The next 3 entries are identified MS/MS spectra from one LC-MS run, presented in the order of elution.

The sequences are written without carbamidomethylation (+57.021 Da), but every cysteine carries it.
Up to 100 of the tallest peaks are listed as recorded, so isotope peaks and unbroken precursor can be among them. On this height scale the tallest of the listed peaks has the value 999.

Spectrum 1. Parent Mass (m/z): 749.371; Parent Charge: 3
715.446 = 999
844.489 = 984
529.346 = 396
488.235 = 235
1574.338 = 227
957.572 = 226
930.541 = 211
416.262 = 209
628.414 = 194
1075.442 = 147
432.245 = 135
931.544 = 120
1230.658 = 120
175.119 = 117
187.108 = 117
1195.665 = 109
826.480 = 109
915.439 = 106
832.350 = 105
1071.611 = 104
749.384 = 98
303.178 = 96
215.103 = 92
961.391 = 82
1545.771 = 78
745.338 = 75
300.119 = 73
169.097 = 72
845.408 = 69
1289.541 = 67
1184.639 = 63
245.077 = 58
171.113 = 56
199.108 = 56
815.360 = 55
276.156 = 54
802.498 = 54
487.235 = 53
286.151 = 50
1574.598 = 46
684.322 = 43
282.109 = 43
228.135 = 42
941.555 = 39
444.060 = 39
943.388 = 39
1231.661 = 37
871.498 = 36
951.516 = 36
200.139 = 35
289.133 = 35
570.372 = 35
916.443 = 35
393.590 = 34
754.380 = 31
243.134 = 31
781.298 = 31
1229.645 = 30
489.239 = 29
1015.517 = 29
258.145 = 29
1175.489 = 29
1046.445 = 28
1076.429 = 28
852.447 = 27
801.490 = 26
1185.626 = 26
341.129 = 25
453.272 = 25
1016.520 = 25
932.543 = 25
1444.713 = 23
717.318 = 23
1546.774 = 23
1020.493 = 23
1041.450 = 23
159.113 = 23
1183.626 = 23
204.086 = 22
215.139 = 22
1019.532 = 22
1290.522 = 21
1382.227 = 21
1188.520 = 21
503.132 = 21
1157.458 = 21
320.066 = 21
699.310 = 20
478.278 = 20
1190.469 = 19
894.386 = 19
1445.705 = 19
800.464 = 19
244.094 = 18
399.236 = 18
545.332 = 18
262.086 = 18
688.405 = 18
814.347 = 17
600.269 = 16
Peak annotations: 171.11 -> int(PT-CO); 175.12 -> y1; 187.11 -> a2; 199.11 -> int(PT); 200.14 -> int(NL-CO); 215.10 -> b2; 215.14 -> int(LE-CO); 228.14 -> int(NL); 243.13 -> int(LE); 244.09 -> int(EN); 245.08 -> int(ED); 262.09 -> int(TC); 286.15 -> y2-NH3; 289.13 -> int(CK); 303.18 -> y2; 399.24 -> y3-NH3; 416.26 -> y3; 487.24 -> int(PTCK); 529.35 -> y4; 628.41 -> y5; 715.45 -> y6; 717.32 -> int(PTCKTE); 826.48 -> y7-H2O; 844.49 -> y7; 957.57 -> y8; 1046.45 -> b9; 1071.61 -> y9; 1175.49 -> b10; 1183.63 -> y10-NH3; 1289.54 -> b11; 1545.77 -> y13; 1546.77 -> y13 M+1
Matches:
1. VDPTCKTEDENLESVLLQR (confidence 99%)
Calculated mass: 2245.0896 Da; Bond coverage: 12 of 18
Likely also present: HNHYDNIFALGDCAALPTSK/3 at m/z 748.69, with 432.25 -> y4; 545.33 -> y5; 781.30 -> b6; 894.39 -> b7; 1041.45 -> b8

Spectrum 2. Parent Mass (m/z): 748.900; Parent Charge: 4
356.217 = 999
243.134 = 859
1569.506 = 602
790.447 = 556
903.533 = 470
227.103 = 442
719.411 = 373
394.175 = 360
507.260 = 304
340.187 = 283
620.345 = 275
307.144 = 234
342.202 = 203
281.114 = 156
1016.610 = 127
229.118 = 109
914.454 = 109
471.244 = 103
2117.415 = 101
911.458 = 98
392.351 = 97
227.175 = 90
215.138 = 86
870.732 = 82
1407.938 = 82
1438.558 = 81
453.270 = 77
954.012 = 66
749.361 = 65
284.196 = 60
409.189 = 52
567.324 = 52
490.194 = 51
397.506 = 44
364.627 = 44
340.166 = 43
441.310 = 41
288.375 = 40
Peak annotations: 284.20 -> int(IAV); 307.14 -> y2; 340.19 -> int(PEL); 356.22 -> int(ELI); 394.18 -> y3; 453.27 -> int(PELI); 507.26 -> y4; 620.35 -> y5; 719.41 -> y6; 790.45 -> y7; 903.53 -> y8; 911.46 -> b8; 1016.61 -> y9
Matches:
1. ARDEQTPLHVACLTGTPELIAVLLSCK (confidence 90%)
Calculated mass: 2991.5522 Da; Bond coverage: 9 of 26

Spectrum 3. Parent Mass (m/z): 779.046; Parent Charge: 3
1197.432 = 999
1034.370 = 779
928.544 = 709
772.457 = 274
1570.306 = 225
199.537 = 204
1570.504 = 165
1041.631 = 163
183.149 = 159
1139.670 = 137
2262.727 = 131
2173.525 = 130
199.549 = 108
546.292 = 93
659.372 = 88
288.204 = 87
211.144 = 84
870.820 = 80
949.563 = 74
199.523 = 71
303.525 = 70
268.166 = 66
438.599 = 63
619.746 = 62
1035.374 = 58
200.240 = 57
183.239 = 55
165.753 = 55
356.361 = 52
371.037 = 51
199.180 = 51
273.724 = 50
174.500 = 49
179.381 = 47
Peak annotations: 183.15 -> int(PI-CO); 211.14 -> int(PI); 268.17 -> int(PIG); 288.20 -> y2; 546.29 -> y4; 659.37 -> y5; 772.46 -> y6; 928.54 -> y8; 1034.37 -> b8; 1035.37 -> b8 M+1; 1041.63 -> y9; 1197.43 -> b9
Matches:
1. (+42.01)-MESERDEDYPIGVLIEELR (confidence 90%)
Calculated mass: 2334.1049 Da; Bond coverage: 8 of 18

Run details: The sample was taken from Schistosoma mansoni. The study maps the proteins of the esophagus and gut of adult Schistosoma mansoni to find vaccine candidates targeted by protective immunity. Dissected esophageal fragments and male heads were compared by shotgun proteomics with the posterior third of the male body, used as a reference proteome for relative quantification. The peptides result from digestion with trypsin.